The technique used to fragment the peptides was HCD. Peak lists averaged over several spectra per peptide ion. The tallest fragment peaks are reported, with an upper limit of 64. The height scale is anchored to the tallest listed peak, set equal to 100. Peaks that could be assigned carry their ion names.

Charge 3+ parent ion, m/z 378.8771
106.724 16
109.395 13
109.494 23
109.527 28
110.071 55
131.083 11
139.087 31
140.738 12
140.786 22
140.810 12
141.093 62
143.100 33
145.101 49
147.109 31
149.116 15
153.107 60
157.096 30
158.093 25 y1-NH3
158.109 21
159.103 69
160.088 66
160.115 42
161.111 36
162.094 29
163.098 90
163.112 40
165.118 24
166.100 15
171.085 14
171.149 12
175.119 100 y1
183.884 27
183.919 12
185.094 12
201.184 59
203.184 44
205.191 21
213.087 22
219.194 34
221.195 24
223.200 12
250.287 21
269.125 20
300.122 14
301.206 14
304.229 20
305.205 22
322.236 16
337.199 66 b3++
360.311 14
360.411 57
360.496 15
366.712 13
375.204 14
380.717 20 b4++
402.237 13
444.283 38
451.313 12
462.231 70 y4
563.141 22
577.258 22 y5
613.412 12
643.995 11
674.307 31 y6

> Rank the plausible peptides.
[iTRAQ8plex]-RPDSAER
Probability: 0.99
Competing matches: none